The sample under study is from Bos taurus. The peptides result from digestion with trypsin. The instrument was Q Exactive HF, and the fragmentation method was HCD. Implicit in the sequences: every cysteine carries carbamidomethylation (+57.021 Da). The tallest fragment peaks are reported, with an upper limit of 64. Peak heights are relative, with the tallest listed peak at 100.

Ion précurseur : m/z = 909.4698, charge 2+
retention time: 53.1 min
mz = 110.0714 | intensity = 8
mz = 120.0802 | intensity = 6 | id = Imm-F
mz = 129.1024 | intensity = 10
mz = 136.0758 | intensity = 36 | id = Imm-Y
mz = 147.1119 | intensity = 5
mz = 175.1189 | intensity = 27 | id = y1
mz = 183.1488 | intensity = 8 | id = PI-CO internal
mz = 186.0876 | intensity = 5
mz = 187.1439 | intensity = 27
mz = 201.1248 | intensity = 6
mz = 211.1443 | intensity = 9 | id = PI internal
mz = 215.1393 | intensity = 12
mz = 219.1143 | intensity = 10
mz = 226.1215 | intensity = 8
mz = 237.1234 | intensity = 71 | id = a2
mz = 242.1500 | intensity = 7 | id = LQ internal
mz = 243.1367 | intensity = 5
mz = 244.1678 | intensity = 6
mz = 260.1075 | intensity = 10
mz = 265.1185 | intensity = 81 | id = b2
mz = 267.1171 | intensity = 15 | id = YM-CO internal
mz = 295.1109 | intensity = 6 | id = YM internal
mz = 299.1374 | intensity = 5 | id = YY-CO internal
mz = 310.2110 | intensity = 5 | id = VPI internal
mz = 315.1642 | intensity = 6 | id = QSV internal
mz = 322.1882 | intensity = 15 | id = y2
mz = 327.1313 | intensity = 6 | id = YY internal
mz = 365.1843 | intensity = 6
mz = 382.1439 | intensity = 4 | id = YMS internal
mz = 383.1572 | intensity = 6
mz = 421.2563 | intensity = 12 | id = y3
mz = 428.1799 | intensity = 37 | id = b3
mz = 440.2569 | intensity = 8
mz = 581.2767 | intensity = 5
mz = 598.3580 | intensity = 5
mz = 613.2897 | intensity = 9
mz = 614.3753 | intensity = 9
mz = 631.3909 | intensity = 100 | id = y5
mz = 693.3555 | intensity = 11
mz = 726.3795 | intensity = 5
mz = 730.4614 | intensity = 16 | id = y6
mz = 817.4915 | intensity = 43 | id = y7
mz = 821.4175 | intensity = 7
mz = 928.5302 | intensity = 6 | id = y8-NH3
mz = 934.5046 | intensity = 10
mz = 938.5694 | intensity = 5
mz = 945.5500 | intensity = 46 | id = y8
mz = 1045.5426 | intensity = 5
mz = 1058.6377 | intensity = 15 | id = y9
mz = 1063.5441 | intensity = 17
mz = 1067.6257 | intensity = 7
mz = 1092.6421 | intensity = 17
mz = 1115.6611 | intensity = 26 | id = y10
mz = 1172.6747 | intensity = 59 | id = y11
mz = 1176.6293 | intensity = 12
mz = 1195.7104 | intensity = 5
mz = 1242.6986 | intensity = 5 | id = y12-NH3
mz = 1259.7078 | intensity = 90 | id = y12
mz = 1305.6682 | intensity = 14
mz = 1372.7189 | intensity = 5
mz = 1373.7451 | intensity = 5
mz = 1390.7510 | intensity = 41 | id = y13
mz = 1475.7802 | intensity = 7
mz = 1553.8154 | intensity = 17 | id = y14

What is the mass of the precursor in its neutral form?
1816.925 Da. Working: subtract the proton mass 1.00728 from the m/z, then multiply by 2.

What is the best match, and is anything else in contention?
* TYYMSGGLQSVPIVFR: high, 99%

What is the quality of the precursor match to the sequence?
m/z (calc) = 909.4664; error = +3.8 ppm.

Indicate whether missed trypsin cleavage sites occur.
Zero missed sites.

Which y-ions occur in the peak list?
y1, y2, y3, y5, y6, y7, y8, y9, y10, y11, y12, y13 and y14.